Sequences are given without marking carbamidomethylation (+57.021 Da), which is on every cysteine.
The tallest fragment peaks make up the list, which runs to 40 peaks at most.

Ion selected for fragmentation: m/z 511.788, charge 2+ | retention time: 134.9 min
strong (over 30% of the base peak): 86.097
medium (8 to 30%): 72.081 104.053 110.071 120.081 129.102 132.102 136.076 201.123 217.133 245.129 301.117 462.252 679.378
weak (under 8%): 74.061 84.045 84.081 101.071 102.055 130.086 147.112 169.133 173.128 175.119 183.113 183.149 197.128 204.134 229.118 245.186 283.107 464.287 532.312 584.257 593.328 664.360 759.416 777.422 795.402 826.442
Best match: VPFFGLNTK (prob. 99%)
Modifications: none; Calculated monoisotopic mass: 1021.5597 Da; Explained intensity: 65%; Residues whose order the peaks leave open: G5-T8
Explained peaks:
m/z 72.081: V immonium
m/z 74.061: T immonium
m/z 84.081: K-NH3 immonium
m/z 86.097: L/I immonium
m/z 120.081: F immonium
m/z 129.102: y1-H2O
m/z 130.086: y1-NH3
m/z 147.112: y1
m/z 169.133: a2
m/z 197.128: b2
m/z 217.133: int(PF-CO)
m/z 245.129: int(PF)
m/z 462.252: y8 2+
m/z 532.312: y5
m/z 679.378: y6
m/z 826.442: y7
Probably mixed in: EVMAELFGK (2+), giving y2 204.134, b2 229.118, y4 464.287, y5 593.328, y6 664.360, y7 795.402

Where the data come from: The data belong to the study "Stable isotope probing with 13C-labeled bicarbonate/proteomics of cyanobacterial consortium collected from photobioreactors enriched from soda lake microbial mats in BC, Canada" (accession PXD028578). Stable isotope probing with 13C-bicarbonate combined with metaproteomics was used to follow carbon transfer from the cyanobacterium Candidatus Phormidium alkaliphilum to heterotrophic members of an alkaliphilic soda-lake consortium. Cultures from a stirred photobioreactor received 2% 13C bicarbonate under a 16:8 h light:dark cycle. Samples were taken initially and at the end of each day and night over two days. Cell pellets lysed in SDT buffer with bead beating and heating; FASP tryptic digestion; nanoLC on 50 cm PepMap C18 column, 260 min gradient, Q Exactive Plus Orbitrap; 13C/12C of peptides by Calis-p. The sample: organism: cyanobacterial consortium (Candidatus Phormidium alkaliphilum with heterotrophic bacteria); material: cell pellet; treatment: 13C-bicarbonate (2% 13C); setting: stirred photobioreactor, 16:8 h light:dark. Digest: trypsin. Tandem mass spectra were obtained by HCD.